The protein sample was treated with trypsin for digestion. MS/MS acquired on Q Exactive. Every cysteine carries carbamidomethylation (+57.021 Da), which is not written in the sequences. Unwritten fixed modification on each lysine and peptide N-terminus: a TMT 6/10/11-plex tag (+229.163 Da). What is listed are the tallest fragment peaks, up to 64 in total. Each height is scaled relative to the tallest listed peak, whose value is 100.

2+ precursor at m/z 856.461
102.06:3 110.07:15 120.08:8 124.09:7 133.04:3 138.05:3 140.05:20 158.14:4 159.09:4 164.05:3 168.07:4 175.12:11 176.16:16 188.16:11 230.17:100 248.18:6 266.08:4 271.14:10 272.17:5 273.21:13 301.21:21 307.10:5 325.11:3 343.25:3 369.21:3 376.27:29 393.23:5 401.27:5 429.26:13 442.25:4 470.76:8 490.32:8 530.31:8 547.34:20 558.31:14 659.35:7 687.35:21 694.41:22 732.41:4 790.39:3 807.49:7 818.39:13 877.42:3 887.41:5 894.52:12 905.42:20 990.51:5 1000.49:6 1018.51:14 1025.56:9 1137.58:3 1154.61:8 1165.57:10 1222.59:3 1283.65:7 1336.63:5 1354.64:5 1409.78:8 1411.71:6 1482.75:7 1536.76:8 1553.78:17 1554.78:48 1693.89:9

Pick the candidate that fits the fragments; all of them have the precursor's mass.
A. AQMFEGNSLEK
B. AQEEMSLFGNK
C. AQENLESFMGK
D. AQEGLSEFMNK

B

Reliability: 0.99
Fragment ions: y1 376.27 | y2 490.32 | y3 547.34 | y4 694.41 | y5 807.49 | y6 894.52 | y7 1025.56 | y8 1154.61 | y9 1283.65 | y10 1411.71 | b1 301.21 | b2 429.26 | b3 558.31 | b4 687.35 | b5 818.39 | b6 905.42 | b7 1018.51 | b8 1165.57 | b9 1222.59 | b10 1336.63 | y8-NH3 1137.58 | b6-H2O 887.41 | b7-H2O 1000.49 | a1 273.21 | a2 401.27 | a3 530.31 | a4 659.35 | a5 790.39 | a7 990.51 | E immonium 102.06 | F immonium 120.08 | cleaved tag 230.17